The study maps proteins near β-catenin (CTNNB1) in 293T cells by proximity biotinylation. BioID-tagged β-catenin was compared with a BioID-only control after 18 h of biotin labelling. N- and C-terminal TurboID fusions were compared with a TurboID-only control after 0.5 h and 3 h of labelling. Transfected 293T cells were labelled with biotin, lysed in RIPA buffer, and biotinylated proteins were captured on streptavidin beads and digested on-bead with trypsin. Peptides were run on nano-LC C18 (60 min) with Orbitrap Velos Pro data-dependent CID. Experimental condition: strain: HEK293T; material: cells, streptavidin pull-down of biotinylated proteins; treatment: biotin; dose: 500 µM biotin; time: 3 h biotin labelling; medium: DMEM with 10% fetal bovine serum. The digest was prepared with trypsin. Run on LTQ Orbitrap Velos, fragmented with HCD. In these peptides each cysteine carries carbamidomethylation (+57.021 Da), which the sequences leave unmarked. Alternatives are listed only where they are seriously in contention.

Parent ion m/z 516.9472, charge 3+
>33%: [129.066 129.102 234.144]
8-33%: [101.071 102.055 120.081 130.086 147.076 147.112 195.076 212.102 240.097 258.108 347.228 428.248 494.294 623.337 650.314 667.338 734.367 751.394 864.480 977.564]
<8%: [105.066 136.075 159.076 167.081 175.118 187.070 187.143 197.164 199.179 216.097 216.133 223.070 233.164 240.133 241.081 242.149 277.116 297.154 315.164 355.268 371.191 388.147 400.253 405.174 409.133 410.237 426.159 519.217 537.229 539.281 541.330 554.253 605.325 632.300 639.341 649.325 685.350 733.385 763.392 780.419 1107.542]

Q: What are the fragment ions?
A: y1 at 147.112; y2 at 234.144; y3 at 347.228; y4 at 494.294; y5 at 623.337; y6 at 751.394; y7 at 864.480; y8 at 977.564; b2 at 258.108; b6 at 685.350; y1-H2O at 129.102; y1-NH3 at 130.086; y2-H2O at 216.133; y5-H2O at 605.325; y6-H2O at 733.385; y6-NH3 at 734.367; b2-H2O at 240.097; b2-NH3 at 241.081; b4-H2O at 426.159; b5-H2O at 554.253; b6-H2O at 667.338; b7-H2O at 780.419; a1 at 102.055; GE-CO internal at 159.076; GE internal at 187.070; IQ internal at 242.149; EF internal at 277.116; GEK-H2O internal at 297.154; GEK internal at 315.164; KII internal at 355.268; IQE internal at 371.191; QEF internal at 405.174; GEKI internal at 428.248; immonium Q at 101.071; immonium F at 120.081

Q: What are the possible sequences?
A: EQGEKIIQEFLSK (99%)

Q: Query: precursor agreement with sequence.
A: The calculated m/z is 516.9471, so the error is +0.2 ppm.

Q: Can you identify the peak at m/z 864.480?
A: Assignment for m/z 864.480: y7, i.e. the last 7 residues (IQEFLSK), charge 1+.

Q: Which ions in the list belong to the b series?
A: b2 and b6.